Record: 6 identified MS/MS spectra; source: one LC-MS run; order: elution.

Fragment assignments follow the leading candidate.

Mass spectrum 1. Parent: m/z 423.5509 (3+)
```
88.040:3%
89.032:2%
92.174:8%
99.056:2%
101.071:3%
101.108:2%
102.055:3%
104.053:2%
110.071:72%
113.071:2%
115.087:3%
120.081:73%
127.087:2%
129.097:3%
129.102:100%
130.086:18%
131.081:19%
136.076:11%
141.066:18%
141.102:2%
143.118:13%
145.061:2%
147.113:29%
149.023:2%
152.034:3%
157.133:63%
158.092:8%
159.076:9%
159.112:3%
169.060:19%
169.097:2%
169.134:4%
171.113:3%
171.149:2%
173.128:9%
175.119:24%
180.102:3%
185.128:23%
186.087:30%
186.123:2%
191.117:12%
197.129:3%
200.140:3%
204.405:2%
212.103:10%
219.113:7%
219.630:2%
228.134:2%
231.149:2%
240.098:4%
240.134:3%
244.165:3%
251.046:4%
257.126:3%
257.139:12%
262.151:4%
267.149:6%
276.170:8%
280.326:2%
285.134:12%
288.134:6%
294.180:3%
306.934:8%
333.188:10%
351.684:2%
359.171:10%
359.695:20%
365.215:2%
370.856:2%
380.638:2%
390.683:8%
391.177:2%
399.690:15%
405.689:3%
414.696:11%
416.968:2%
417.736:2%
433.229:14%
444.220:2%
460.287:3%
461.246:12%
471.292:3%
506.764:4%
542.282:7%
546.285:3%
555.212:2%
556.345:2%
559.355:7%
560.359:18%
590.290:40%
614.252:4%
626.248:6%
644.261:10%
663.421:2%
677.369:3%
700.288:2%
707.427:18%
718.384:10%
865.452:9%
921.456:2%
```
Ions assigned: 175.119 y1 +R, 262.151 y2 +S, 333.188 y3 +A, 461.246 y4 +Q, 590.290 y5 +E, 718.384 y6 +K, 359.695 y6^2+, 865.452 y7 +F, 433.229 y7^2+, 506.764 y8^2+ +F, 542.282 y9^2+ +A, 186.087 b2 +AN, 257.126 b3 +A, 444.220 y4-17, 169.060 b2-17, 240.098 b3-17, 158.092 a2, 101.071 imm Q, 101.108 imm K, 102.055 imm E, 120.081 imm F
Best match: ANAFFKEQASR, probability 99%
PTMs: none; Share of listed intensity explained: 30%; Protein: Exported protein (VSAL_I0883, B6EHY9); Measured neutral mass: 1267.631 Da; Order not fixed by the main ion series: A1-N2

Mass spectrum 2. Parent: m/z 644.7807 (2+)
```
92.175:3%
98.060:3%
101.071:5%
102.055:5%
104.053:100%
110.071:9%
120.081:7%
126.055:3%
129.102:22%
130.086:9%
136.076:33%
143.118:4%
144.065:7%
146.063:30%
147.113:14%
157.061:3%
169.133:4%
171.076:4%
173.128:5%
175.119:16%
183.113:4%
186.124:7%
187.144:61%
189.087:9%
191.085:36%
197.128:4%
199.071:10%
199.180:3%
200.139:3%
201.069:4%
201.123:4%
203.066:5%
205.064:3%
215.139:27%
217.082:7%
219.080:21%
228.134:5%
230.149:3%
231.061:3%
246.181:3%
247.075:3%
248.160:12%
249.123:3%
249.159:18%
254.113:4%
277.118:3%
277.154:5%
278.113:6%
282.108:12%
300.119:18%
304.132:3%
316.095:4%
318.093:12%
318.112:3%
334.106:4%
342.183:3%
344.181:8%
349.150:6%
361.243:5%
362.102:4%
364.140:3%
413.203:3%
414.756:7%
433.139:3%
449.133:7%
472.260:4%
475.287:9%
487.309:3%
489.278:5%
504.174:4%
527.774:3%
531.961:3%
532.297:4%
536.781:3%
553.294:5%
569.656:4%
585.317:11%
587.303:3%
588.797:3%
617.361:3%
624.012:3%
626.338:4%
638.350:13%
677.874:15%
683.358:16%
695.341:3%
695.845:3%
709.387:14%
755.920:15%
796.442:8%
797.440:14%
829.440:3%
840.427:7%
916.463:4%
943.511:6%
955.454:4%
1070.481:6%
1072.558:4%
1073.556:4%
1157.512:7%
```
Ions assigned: 147.113 y1 +K, 248.160 y2 +T, 361.243 y3 +L, 475.287 y4 +N, 638.350 y5 +Y, 709.387 y6 +A, 840.427 y7 +M, 955.454 y8 +D, 1070.481 y9 +D, 1157.512 y10 +S, 219.080 b2 +MS, 334.106 b3 +D, 449.133 b4 +D, 129.102 y1-18, 130.086 y1-17, 230.149 y2-18, 201.069 b2-18, 316.095 b3-18, 191.085 a2, 318.093 SDD internal, 318.112 DMA internal, 349.150 AYN internal, 362.102 DDM internal, 433.139 DDMA internal, 104.053 imm M, 136.076 imm Y
Best match: MSDDMAYNLTK, probability 99%
PTMs: none; Share of listed intensity explained: 41%; Protein: Immunogenic protein (VSAL_I1229, B6EJP9); Measured neutral mass: 1287.547 Da; Order not fixed by the main ion series: none
Likely also present: TLEFLGHNVTR (2+, m/z 643.85): 175.119 y1, 215.139 b2, 344.181 b3, 489.278 y4, 626.338 y5, 683.358 y6, 796.442 y7, 943.511 y8, 1072.558 y9

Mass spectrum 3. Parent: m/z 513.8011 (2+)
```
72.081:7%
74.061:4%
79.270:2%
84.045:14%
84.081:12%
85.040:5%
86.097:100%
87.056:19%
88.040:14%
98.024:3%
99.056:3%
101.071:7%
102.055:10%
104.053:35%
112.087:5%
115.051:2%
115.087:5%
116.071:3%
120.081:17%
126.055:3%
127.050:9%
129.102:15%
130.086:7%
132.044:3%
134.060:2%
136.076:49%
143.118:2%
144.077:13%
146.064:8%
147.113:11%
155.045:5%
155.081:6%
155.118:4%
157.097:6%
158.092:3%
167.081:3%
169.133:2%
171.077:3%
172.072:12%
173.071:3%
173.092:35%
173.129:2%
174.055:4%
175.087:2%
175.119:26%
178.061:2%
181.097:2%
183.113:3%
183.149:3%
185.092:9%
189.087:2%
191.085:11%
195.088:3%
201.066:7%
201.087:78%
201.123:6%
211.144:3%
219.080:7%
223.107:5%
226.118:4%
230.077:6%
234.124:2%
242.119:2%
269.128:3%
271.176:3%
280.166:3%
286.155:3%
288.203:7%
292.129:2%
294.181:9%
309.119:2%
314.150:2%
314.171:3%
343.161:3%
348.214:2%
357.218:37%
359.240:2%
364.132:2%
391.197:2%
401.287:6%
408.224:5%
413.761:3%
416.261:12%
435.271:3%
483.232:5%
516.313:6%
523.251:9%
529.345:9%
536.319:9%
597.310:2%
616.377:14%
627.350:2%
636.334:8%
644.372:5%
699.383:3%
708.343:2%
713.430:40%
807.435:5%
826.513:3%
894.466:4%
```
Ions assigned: 175.119 y1 +R, 288.203 y2 +I, 359.240 y3 +A, 416.261 y4 +G, 529.345 y5 +L, 616.377 y6 +S, 713.430 y7 +P, 357.218 y7^2+, 826.513 y8 +L, 413.761 y8^2+, 201.087 b2 +AE, 314.171 b3 +L, 158.092 y1-17, 271.176 y2-17, 348.214 y7-18^2+, 173.092 a2, 157.097 PS-28 internal, 167.081 PS-18 internal, 173.129 SL-28 internal, 183.113 SL-18 internal, 183.149 LP-28 internal, 185.092 PS internal, 201.123 SL internal, 211.144 LP internal, 84.045 imm E-18, 86.097 imm L/I, 102.055 imm E, 112.087 imm R-17
Best match: AELPSLGAIR, probability 99%
PTMs: none; Share of listed intensity explained: 49%; Protein: NADP or NAD utilising oxidoreductase (VSAL_II0842, B6ESA9); Measured neutral mass: 1025.588 Da; Order not fixed by the main ion series: A1-E2

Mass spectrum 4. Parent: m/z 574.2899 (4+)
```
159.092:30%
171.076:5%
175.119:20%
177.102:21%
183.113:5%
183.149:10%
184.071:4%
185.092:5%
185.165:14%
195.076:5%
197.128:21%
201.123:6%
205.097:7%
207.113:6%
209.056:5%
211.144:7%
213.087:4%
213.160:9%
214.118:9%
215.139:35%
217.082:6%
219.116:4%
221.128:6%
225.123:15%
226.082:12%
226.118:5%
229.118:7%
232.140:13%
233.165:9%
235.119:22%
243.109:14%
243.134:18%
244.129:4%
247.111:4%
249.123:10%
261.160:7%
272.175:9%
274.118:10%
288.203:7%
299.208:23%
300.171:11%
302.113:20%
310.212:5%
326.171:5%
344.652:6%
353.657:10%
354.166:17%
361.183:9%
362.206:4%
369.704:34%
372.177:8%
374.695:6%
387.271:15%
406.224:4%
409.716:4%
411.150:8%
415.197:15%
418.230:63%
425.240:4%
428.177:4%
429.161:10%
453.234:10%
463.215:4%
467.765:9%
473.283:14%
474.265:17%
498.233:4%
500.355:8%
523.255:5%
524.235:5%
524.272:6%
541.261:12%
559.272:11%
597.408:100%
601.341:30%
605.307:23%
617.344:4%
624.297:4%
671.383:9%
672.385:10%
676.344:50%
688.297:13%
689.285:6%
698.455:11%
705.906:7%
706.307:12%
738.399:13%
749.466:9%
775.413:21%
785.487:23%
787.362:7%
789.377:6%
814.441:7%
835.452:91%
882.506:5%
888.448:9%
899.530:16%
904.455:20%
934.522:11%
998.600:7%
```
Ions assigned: 175.119 y1 +R, 288.203 y2 +L, 473.283 y4 +AN, 601.341 y5 +Q, 738.399 y6 +H, 369.704 y6^2+, 835.452 y7 +P, 418.230 y7^2+, 934.522 y8 +V, 467.765 y8^2+, 617.344 y10^2+ +WL, 243.109 b2 +NQ, 409.716 y7-17^2+, 226.082 b2-17, 310.212 LVP internal, 415.197 LDW internal, 159.092 imm W
Best match: NQMDKSELDWLVPHQANLR, probability 99%
PTMs: none; Share of listed intensity explained: 28%; Protein: Beta-ketoacyl-[acyl-carrier-protein] synthase III (fabH, B6EIZ8); Measured neutral mass: 2293.130 Da; Order not fixed by the main ion series: N1-Q2, M3-D9, W10-L11, A16-N17

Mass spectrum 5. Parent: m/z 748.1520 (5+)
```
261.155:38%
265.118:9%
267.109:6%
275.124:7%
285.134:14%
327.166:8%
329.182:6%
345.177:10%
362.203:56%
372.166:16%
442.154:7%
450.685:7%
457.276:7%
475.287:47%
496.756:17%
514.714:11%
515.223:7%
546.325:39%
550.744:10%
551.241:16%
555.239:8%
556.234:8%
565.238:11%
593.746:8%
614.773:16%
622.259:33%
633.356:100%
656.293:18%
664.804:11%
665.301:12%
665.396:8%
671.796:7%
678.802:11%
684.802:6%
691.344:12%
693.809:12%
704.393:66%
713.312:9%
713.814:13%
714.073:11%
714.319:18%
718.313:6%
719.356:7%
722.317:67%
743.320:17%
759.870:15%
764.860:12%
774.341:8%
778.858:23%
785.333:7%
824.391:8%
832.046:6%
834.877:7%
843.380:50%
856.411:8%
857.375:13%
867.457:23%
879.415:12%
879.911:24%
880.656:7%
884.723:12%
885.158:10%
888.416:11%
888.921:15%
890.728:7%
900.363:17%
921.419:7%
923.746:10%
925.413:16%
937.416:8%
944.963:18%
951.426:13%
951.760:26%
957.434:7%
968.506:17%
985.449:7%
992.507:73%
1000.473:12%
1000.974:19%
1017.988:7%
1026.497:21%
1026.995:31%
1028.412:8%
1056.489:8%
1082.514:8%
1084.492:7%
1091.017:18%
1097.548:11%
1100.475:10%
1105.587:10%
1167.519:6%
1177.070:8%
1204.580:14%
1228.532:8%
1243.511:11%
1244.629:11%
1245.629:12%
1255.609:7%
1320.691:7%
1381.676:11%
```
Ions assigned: 261.155 y2 +NK, 362.203 y3 +T, 475.287 y4 +L, 546.325 y5 +A, 633.356 y6 +S, 704.393 y7 +A, 867.457 y8 +Y, 968.506 y9 +T, 1097.548 y10 +E, 1381.676 y12 +HF, 691.344 y12^2+, 759.870 y13^2+ +H, 824.391 y14^2+ +E, 888.416 y15^2+ +Q, 944.963 y16^2+ +L, 1026.497 y17^2+ +Y, 1091.017 y18^2+ +E, 1204.580 y21^2+ +GGL, 719.356 b6, 856.411 b7 +H, 985.449 b8 +E, 1100.475 b9 +D, 550.744 b9^2+, 1228.532 b10 +Q, 614.773 b10^2+, 665.301 b11^2+ +T, 693.809 b12^2+ +G, 722.317 b13^2+ +G, 778.858 b14^2+ +L, 843.380 b15^2+ +E, 923.746 b23^3+, 957.434 b24^3+ +T, 345.177 y3-17, 457.276 y4-18, 879.415 y15-18^2+, 879.911 y15-17^2+, 1017.988 y17-17^2+, 656.293 b11-18^2+, 684.802 b12-18^2+, 713.312 b13-18^2+, 834.877 b15-17^2+, 265.118 TY internal, 267.109 HE internal, 275.124 HH internal, 285.134 HF internal, 329.182 LTN internal, 372.166 FSH internal, 515.223 HFET internal, 713.814 b13-18^2+ isotope, 714.319 b13-18^2+ 2nd isotope, 888.921 y15^2+ isotope, 1026.995 y17^2+ isotope
Best match: TVFSHFHEDQTGGLEYLQEHHFETYASALTNK, probability 99%
PTMs: none; Share of listed intensity explained: 64%; Protein: beta-lactamase (VSAL_I1214, B6EJN4); Measured neutral mass: 3735.724 Da; Order not fixed by the main ion series: T1-F6, H21-F22, N31-K32

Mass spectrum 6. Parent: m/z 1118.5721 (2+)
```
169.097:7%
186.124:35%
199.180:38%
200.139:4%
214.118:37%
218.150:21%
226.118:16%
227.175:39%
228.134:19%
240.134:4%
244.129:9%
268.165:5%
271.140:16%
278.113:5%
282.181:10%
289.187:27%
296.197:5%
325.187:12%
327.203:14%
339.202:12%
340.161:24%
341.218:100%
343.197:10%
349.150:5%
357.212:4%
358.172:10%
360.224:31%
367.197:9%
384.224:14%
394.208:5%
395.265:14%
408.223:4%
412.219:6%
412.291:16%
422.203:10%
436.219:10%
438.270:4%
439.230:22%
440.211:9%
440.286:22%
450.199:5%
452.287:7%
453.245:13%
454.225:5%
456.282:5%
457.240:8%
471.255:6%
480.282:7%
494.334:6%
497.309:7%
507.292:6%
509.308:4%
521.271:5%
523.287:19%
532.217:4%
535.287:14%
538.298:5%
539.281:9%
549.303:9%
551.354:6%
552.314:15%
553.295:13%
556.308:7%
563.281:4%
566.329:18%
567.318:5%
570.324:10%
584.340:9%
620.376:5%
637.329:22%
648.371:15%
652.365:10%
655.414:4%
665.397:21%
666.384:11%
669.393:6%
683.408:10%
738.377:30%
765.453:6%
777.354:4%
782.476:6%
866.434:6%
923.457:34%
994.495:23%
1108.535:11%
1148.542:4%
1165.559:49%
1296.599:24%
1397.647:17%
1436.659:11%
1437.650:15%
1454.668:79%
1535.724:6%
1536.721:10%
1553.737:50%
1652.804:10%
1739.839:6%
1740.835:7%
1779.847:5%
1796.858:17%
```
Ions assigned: 218.150 y2 +AK, 289.187 y3 +A, 360.224 y4 +A, 523.287 y5 +Y, 637.329 y6 +N, 738.377 y7 +T, 866.434 y8 +Q, 923.457 y9 +G, 994.495 y10 +A, 1108.535 y11 +N, 1165.559 y12 +G, 1296.599 y13 +M, 1397.647 y14 +T, 1454.668 y15 +G, 1553.737 y16 +V, 1652.804 y17 +V, 1739.839 y18 +S, 1796.858 y19 +G, 227.175 b2 +II, 341.218 b3 +N, 440.286 b4 +V, 497.309 b5 +G, 584.340 b6 +S, 683.408 b7 +V, 782.476 b8 +V, 200.139 y2-18, 343.197 y4-17, 1148.542 y12-17, 1436.659 y15-18, 1437.650 y15-17, 1535.724 y16-18, 1536.721 y16-17, 480.282 b5-17, 566.329 b6-18, 567.318 b6-17, 665.397 b7-18, 666.384 b7-17, 765.453 b8-17, 199.180 a2, 412.291 a4, 655.414 a7, 186.124 NV-28 internal, 214.118 NV internal, 226.118 VGS-18 internal, 228.134 IN internal, 244.129 VGS internal, 271.140 NVG internal, 278.113 NY internal, 327.203 INV internal, 349.150 NYA internal, 357.212 VVGT internal, 358.172 NVGS internal, 384.224 INVG internal, 450.199 TNYA internal, 1740.835 y18 isotope
Best match: IINVGSVVGTMGNAGQTNYAAAK, probability 99%
PTMs: none; Share of listed intensity explained: 74%; Protein: 3-oxoacyl-[acyl-carrier-protein] reductase (fabG, B6EJ00); Measured neutral mass: 2235.130 Da; Order not fixed by the main ion series: A22-K23

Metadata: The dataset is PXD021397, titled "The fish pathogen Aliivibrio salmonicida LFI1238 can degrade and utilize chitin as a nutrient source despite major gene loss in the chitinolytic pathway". Sample from Aliivibrio salmonicida LFI1238. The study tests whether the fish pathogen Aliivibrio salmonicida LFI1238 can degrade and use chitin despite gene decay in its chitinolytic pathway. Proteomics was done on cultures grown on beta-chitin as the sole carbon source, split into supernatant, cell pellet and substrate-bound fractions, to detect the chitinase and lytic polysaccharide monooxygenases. Recorded for this sample: strain: LFI1238; medium: minimal medium with 1% beta-chitin as sole carbon source; time: mid-exponential phase. Peptides were produced with trypsin as the protease. Setup: Q Exactive, HCD.